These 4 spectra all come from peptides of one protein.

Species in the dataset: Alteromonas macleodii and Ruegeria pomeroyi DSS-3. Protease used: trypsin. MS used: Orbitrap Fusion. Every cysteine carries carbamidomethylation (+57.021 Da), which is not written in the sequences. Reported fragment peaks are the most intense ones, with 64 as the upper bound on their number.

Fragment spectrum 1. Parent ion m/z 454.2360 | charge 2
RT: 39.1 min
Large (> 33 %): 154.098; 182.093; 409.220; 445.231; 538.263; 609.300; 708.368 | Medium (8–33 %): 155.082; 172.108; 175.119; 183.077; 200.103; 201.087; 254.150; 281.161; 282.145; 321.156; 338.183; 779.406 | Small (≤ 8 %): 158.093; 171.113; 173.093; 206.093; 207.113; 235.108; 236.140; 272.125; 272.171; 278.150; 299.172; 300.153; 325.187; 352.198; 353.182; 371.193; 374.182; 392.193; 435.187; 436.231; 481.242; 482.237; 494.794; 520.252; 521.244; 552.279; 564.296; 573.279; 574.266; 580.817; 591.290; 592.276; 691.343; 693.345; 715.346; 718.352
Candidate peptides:
#1 QAVAEAYR (0.99)
Peak annotations:
158.093 → y1-NH3+
171.113 → int(AV)
172.108 → a2+
173.093 → int(AE-CO)
175.119 → y1+
182.093 → b2-H2O+
183.077 → b2-NH3+
200.103 → b2+
201.087 → int(AE)
207.113 → int(AY-CO)
235.108 → int(AY)
272.125 → int(AEA)
281.161 → b3-H2O+
282.145 → b3-NH3+
299.172 → b3+
300.153 → int(VAE)
321.156 → y2-NH3+
338.183 → y2+
352.198 → b4-H2O+
353.182 → b4-NH3+
371.193 → int(AVAE)
392.193 → y3-NH3+
409.220 → y3+
435.187 → int(AEAY)
445.231 → parent-H2O++
481.242 → b5-H2O+
520.252 → y4-H2O+
538.263 → y4+
552.279 → b6-H2O+
591.290 → y5-H2O+
592.276 → y5-NH3+
609.300 → y5+
691.343 → y6-NH3+
708.368 → y6+
715.346 → b7-H2O+
779.406 → y7+

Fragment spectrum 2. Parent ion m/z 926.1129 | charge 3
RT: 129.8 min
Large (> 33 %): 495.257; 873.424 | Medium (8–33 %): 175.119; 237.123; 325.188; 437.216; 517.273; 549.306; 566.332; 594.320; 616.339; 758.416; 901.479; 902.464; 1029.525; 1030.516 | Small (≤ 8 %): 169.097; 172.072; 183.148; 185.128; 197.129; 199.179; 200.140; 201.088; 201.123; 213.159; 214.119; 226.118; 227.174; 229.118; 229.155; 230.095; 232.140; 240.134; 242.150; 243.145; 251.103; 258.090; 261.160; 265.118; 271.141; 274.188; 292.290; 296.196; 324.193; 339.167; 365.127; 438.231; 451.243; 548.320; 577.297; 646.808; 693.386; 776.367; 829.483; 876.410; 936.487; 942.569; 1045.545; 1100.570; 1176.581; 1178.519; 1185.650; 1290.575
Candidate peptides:
#1 [Gln->pyro-Glu]-QLVNGVVEGIGGYGNCFGVPCVGGEVR (0.99)
Peak annotations:
172.072 → int(NG)
175.119 → y1+
197.129 → a2+
201.123 → int(VE-CO)
213.159 → int(LV)
214.119 → int(VN)
229.118 → int(VE)
230.095 → int(PC-CO)
258.090 → int(PC)
271.141 → int(VNG)
274.188 → y2+
296.196 → a3+
324.193 → b3+
365.127 → int(CFG)
437.216 → y8++
438.231 → b4+
495.257 → b5+
517.273 → y5+
566.332 → a6+
577.297 → b6-NH3+
594.320 → b6+
616.339 → y6+
693.386 → b7+
776.367 → y7+
873.424 → y8+
1029.525 → y10+
1176.581 → y11+

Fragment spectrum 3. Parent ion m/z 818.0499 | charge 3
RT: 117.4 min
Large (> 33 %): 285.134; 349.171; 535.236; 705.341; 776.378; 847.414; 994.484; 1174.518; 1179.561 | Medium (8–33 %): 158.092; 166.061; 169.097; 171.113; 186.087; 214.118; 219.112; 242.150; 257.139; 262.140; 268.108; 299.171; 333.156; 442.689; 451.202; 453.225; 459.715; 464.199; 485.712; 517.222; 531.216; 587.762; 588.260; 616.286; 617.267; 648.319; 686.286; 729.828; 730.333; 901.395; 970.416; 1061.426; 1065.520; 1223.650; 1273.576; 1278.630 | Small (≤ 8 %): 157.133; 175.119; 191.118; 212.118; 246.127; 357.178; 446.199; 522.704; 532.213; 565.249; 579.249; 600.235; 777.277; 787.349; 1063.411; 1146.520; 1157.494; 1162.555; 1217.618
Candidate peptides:
#1 FHPAYNGNCLVNAFAAGLADSDK (0.99)
Peak annotations:
158.092 → int(NA-CO)
169.097 → int(PA)
171.113 → int(GL)
186.087 → int(NA)
191.118 → int(AF-CO)
214.118 → int(VN)
219.112 → int(AF)
242.150 → int(AGL)
257.139 → a2+
262.140 → y2+
285.134 → b2+
333.156 → int(NAF)
349.171 → y3+
357.178 → int(GLAD)
442.689 → b8-NH3++
451.202 → b8++
453.225 → b4+
464.199 → y4+
517.222 → y5-H2O+
522.704 → b9-NH3++
531.216 → b9++
535.236 → y5+
579.249 → b10-NH3++
587.762 → b10++
588.260 → b10++ isotope
616.286 → b5+
617.267 → int(PAYNGN)
648.319 → y6+
705.341 → y7+
729.828 → b13++
730.333 → b6+
776.378 → y8+
787.349 → b7+
847.414 → y9+
901.395 → b8+
994.484 → y10+
1061.426 → b9+
1065.520 → y11+
1146.520 → a10+
1174.518 → b10+
1179.561 → y12+
1273.576 → b11+
1278.630 → y13+

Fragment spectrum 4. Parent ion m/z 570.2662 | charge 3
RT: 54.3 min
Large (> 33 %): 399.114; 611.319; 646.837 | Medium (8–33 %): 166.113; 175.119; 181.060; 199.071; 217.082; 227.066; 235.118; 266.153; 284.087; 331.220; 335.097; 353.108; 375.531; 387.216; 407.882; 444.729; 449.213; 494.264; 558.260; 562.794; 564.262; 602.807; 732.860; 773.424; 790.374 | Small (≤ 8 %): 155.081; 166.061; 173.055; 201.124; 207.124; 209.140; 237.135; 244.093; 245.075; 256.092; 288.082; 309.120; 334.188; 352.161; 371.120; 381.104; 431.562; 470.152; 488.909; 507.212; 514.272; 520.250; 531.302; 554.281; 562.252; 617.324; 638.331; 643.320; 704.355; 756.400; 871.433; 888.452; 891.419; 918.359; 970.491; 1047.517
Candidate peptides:
#1 EDGDAPHVDLEAERR (0.99)
Peak annotations:
166.113 → y2++
173.055 → int(DG)
175.119 → y1+
207.124 → int(PH-CO)
209.140 → int(HV-CO)
217.082 → a2+
227.066 → b2-H2O+
235.118 → int(PH)
237.135 → int(HV)
244.093 → int(GDA)
245.075 → b2+
266.153 → y4++
284.087 → b3-H2O+
288.082 → int(DGD)
331.220 → y2+
334.188 → int(PHV)
352.161 → int(HVD)
387.216 → y6++
399.114 → b4-H2O+
444.729 → y7++
449.213 → int(PHVD)
470.152 → b5-H2O+
488.909 → y13+++
494.264 → y8++
514.272 → y4-NH3+
531.302 → y4+
554.281 → y9-NH3++
562.794 → y9++
564.262 → parent-H2O+++
602.807 → y10-NH3++
611.319 → y10++
638.331 → y11-NH3++
643.320 → y5-NH3+
646.837 → y11++
704.355 → y12++
732.860 → y13++
756.400 → y6-NH3+
773.424 → y6+
790.374 → y14++
871.433 → y7-NH3+
888.452 → y7+
918.359 → b9-H2O+
970.491 → y8-NH3+

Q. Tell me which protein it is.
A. Phosphoribosylformylglycinamidine synthase subunit PurL (purL, Q5LS98, Ruegeria pomeroyi).

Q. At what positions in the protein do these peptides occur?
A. QLVNGVVEGIGGYGNCFGVPCVGGEVR (142-168), FHPAYNGNCLVNAFAAGLADSDK (169-191), QAVAEAYR (467-474), EDGDAPHVDLEAERR (590-604).

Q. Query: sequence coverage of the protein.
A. 73 of 719 residues, which is 10%.